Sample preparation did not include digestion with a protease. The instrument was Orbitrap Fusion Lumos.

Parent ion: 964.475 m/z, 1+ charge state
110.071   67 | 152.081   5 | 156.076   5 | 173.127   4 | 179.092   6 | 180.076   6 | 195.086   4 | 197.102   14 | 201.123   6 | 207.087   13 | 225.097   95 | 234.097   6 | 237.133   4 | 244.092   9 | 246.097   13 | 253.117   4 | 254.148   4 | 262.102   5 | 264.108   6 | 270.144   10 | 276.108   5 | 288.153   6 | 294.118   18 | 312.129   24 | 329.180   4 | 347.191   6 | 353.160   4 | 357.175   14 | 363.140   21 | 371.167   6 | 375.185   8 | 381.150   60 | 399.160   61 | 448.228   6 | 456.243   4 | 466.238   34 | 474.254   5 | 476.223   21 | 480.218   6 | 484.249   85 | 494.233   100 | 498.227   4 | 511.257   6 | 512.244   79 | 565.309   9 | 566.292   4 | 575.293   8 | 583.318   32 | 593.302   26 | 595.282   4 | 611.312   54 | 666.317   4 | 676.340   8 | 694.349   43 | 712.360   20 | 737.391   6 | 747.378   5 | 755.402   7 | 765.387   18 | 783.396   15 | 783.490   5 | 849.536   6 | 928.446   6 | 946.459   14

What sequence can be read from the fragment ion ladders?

Precursor neutral mass is 963.468 Da (m/z 964.475, charge state 1+).

b series, read from the N-terminus, beginning at a proton (1.007):
b2 225.097: +224.090 = a gap consistent with H + S
b3 312.129: +87.032 = S
b4 399.160: +87.031 = S
b5 512.244: +113.084 = L/I
b6 611.312: +99.068 = V
b7 712.360: +101.048 = T
b8 783.396: +71.036 = A
MH+ less water exceeds the last b ion by 163.07, corresponding to Y

Result: (224.090 Da)SSLVTAY, incomplete where a mass is shown. I and L are not distinguished.

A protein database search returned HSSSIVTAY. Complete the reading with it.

224.090 Da is HS, whose residues add up to 224.091.
Whole peptide: calculated 963.466 Da, measured 963.468.

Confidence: very high, 99%
Explained peaks:
- b5-H2O, 494.23
- b2, 225.10
- a5, 484.25
- b5, 512.24
- H immonium, 110.07
- b4, 399.16
- b4-H2O, 381.15
- b6, 611.31
- b7-H2O, 694.35
- a6, 583.32
- b6-H2O, 593.30
- b3, 312.13
- b7, 712.36
- b8-H2O, 765.39
- b8, 783.40
- a2, 197.10
- precursor-H2O, 946.46
- internal SSI-H2O, 270.14
- internal SSS-H2O, 244.09
- internal SSSI, 375.19
- a8, 755.40
- internal SI, 201.12
- internal SSI, 288.15
- a4, 371.17
- internal SSS, 262.10
- internal SI-CO, 173.13
- y2, 253.12